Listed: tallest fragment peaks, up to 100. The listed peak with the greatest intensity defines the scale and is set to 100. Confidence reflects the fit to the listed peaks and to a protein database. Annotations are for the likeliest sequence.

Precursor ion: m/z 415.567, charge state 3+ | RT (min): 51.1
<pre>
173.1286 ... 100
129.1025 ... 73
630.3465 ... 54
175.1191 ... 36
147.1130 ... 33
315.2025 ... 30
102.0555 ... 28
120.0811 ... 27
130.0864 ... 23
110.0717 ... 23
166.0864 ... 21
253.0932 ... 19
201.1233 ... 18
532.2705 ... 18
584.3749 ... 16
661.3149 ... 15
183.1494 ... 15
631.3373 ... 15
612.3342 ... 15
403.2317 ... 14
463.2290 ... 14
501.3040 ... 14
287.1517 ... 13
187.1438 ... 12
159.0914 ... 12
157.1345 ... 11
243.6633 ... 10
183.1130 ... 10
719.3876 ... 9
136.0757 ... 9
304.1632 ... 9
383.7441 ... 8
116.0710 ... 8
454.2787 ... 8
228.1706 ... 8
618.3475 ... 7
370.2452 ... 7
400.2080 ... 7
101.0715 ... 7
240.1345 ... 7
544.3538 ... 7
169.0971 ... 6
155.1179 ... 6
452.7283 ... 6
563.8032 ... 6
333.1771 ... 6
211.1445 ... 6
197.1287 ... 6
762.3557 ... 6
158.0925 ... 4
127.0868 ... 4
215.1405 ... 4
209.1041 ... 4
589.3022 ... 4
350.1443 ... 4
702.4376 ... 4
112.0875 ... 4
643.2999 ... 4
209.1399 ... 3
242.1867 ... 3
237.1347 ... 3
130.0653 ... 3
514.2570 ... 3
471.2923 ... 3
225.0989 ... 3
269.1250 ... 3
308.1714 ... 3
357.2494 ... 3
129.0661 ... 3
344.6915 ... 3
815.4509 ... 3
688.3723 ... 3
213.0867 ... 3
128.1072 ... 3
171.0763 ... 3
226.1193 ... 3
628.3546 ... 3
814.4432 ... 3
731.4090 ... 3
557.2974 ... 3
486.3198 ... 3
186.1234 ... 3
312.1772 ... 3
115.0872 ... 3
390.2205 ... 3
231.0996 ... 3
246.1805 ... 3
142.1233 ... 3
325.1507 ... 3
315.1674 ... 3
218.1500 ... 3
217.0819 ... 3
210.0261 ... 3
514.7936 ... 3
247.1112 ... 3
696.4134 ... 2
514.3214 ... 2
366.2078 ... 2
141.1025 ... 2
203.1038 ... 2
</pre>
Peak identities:
| m/z | ion |
|---|---|
| 175.1191 | y1 +R |
| 304.1632 | y2 +E |
| 403.2317 | y3 +V |
| 532.2705 | y4 +E |
| 661.3149 | y5 +E |
| 762.3557 | y6 +T |
| 242.1867 | b2 +IK |
| 370.2452 | b3 +Q |
| 584.3749 | b5 +IT |
| 158.0925 | y1-NH3 |
| 514.2570 | y4-H2O |
| 643.2999 | y5-H2O |
| 557.2974 | y9-H2O^2+ |
| 101.0715 | imm Q |
| 102.0555 | imm E |
| 112.0875 | imm R-NH3 |
Best candidate: IKQITEEVER (very likely)
Formula: C53H93N15O19
Calculated mass: 1243.6772 Da
Intensity explained: 18%
Cleavages seen: 8 of 9
Precursor neutral mass: 1243.679 Da
Residues the ladder does not order: I1-K2

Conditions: The study's record names Homo sapiens and Mus musculus. Recorded for this sample: material: iPSC-derived cardiomyocytes; time: day 39 of differentiation; extract: mitochondria-enriched protein extract. Digested with trypsin. Note that the instrument was Q Exactive.